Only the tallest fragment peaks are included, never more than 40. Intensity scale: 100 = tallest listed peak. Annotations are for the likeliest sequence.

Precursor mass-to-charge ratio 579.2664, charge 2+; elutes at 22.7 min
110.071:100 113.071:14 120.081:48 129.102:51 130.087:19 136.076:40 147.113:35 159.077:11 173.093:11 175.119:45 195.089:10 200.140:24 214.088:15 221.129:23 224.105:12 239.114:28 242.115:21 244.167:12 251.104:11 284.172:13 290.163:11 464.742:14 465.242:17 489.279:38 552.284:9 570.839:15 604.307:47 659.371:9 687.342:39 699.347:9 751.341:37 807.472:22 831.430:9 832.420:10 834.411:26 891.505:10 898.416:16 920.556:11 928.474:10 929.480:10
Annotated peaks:
175.119	y1 +R
489.279	y5
604.307	y6 +D
751.341	y7 +M(ox)
898.416	y8 +F
159.077	b2 +AS
687.342	y7-CH4SO
834.411	y8-CH4SO
242.115	b3-H2O
120.081	imm(F)
Top hit: ASTFM(ox)DGSGLR
Confidence: very high, 99%
Modifications: oxidation on M5 | Formula: C47H76N14O18S | Theoretical neutral mass: 1156.5183 Da | Cleavages seen: 6 of 10 | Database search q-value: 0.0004 | Observed mass: 1156.518 Da

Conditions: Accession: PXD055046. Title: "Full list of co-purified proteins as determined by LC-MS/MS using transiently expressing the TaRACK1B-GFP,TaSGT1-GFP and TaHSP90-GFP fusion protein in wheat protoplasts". Species: Triticum aestivum. Recorded for this sample: material: protoplasts; genotype: transient expression of TaSGT1-GFP; treatment: bait TaSGT1-GFP; time: 16 h after transfection; extract: immunoprecipitation eluate. Digestion: trypsin. Method used for fragmentation: HCD.